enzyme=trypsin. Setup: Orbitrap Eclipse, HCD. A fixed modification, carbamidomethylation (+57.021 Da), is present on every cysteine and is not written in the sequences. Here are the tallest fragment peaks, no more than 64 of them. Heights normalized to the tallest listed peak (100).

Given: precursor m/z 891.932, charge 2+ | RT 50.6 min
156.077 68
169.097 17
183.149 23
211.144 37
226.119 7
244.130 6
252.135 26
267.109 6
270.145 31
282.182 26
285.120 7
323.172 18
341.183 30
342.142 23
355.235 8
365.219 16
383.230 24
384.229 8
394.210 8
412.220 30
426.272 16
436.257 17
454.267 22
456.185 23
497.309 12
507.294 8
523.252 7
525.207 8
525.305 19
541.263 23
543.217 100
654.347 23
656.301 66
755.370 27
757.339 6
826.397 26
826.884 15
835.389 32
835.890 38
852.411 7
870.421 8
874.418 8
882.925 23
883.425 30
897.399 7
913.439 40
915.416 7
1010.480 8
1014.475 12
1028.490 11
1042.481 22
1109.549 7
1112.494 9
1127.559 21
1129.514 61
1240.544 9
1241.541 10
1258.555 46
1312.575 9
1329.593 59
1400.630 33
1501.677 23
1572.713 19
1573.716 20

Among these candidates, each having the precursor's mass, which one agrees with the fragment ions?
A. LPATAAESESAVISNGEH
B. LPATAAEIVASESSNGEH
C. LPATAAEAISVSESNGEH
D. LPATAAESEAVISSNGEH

The answer is A.

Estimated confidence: 99%
Fragment assignments: {"y1": 156.077, "int PA": 169.097, "a2": 183.149, "b2": 211.144, "int ATA-H2O": 226.119, "int ATA": 244.130, "int PAT-H2O": 252.135, "y2-H2O": 267.109, "int PAT": 270.145, "b3": 282.182, "y2": 285.120, "int PATA": 341.183, "y3": 342.142, "a4": 355.235, "b4-H2O": 365.219, "b4": 383.230, "int PATAA": 412.220, "a5": 426.272, "b5-H2O": 436.257, "b5": 454.267, "y4": 456.185, "a6": 497.309, "b6-H2O": 507.294, "y5-H2O": 525.207, "b6": 525.305, "int PATAAE": 541.263, "y5": 543.217, "b7": 654.347, "y6": 656.301, "y7": 755.370, "y17++": 835.389, "y17++ iso1": 835.890, "b9-H2O": 852.411, "b9": 870.421, "precursor-H2O++": 882.925, "precursor-NH3++": 883.425, "y9": 913.439, "b11-H2O": 1010.480, "b11": 1028.490, "y10": 1042.481, "b12-H2O": 1109.549, "y11-NH3": 1112.494, "b12": 1127.559, "y11": 1129.514, "y12-H2O": 1240.544, "y12-NH3": 1241.541, "y12": 1258.555, "y13-NH3": 1312.575, "y13": 1329.593, "y14": 1400.630, "y15": 1501.677, "y16": 1572.713, "y16 iso1": 1573.716}